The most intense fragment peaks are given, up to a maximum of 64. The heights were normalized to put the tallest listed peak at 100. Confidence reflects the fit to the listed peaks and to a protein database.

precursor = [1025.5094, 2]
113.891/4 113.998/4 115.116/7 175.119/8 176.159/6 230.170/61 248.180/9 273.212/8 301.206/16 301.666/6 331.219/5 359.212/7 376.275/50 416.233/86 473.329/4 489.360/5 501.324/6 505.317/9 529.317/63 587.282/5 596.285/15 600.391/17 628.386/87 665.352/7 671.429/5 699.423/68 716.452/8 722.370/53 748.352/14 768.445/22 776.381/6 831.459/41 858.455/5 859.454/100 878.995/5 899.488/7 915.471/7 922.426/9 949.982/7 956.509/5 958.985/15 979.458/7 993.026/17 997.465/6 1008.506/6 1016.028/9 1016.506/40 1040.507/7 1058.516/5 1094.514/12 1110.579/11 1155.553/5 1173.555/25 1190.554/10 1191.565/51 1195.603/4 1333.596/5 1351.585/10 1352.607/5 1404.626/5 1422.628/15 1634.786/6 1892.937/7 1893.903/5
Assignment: [+229.1629]-ADLVAC[+57.0215]PPGW[+31.9898]GC[+57.0215]EK[+229.1629] [90%]
PTMs: a TMT 6/10/11-plex tag on the N-terminus, carbamidomethylation on C6, dioxidation on W10, carbamidomethylation on C12 and a TMT 6/10/11-plex tag on K14 | Theoretical neutral mass: 2049.0065 Da | Backbone bonds with an ion: 13 of 13 | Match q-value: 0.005 | Precursor neutral mass: 2049.004 Da | Residues whose order the peaks leave open: none
Explained peaks: 230.170 is cleaved tag; 273.212 is a1; 301.206 is b1; 376.275 is y1; 416.233 is b2; 501.324 is a3; 505.317 is y2; 529.317 is b3; 587.282 is y8-18(2+); 596.285 is y8(2+); 600.391 is a4; 628.386 is b4; 665.352 is y3; 671.429 is a5; 699.423 is b5; 722.370 is y4; 831.459 is a6; 859.454 is b6; 922.426 is y5-18; 956.509 is b7; 979.458 is y6-18; 997.465 is y6; 1016.506 is p-18(2+); 1094.514 is y7; 1110.579 is b9; 1173.555 is y8-18; 1191.565 is y8; 1333.596 is y9-18; 1351.585 is y9; 1404.626 is y10-18; 1422.628 is y10; 1634.786 is y12

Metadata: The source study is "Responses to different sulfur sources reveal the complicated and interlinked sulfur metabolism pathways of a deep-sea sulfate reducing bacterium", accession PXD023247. Taxon: Oceanidesulfovibrio marinus. The sample: run type: fraction series; strain: CS1; material: cells. Protease: trypsin. These are HCD spectra acquired on Q Exactive Plus.